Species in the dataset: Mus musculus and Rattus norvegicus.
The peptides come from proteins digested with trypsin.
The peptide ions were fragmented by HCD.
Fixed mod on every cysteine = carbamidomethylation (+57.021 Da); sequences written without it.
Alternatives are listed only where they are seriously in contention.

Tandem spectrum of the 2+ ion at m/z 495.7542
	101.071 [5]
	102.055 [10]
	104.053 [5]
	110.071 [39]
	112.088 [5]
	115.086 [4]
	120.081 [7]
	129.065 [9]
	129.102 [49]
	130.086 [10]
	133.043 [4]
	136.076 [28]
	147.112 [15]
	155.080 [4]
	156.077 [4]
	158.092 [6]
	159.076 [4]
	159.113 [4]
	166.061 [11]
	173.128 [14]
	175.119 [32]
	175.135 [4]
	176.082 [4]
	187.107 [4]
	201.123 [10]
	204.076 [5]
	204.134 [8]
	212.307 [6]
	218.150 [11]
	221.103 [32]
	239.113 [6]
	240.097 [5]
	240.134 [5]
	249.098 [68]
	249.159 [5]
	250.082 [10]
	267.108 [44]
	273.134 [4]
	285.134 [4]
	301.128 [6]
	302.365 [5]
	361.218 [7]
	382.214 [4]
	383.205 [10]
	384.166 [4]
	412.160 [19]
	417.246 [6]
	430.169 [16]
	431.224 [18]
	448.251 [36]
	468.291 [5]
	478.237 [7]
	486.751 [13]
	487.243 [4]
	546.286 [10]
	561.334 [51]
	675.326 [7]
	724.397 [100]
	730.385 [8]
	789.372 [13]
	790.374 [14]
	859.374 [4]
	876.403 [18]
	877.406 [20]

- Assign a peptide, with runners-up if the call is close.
  1) EHYLSSVR: confident

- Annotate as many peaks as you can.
  102.055 (a(1)) | 110.071 (immonium H) | 112.088 (immonium R-NH3) | 136.076 (immonium Y) | 158.092 (y(1)-NH3) | 159.113 (internal SV-CO) | 173.128 (internal LS-CO) | 175.119 (y(1)) | 187.107 (internal SV) | 201.123 (internal LS) | 239.113 (a(2)) | 249.098 (b(2)-H2O) | 267.108 (b(2)) | 273.134 (internal HY-CO) | 301.128 (internal HY) | 361.218 (y(3)) | 412.160 (b(3)-H2O) | 430.169 (b(3)) | 448.251 (y(4)) | 486.751 (precursor-H2O²⁺) | 487.243 (precursor-NH3²⁺) | 561.334 (y(5)) | 724.397 (y(6))

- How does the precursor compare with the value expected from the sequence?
  The theoretical m/z is 495.7538, which gives an error of +0.8 ppm.

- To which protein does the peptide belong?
  Plexin-A1 (Plxna1, P70206, Mus musculus), residues 155 to 162 (not unique: other genes encoding it, 1).

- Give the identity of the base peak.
  m/z 724.397 = y(6); the last 6 residues (YLSSVR), charge 1+.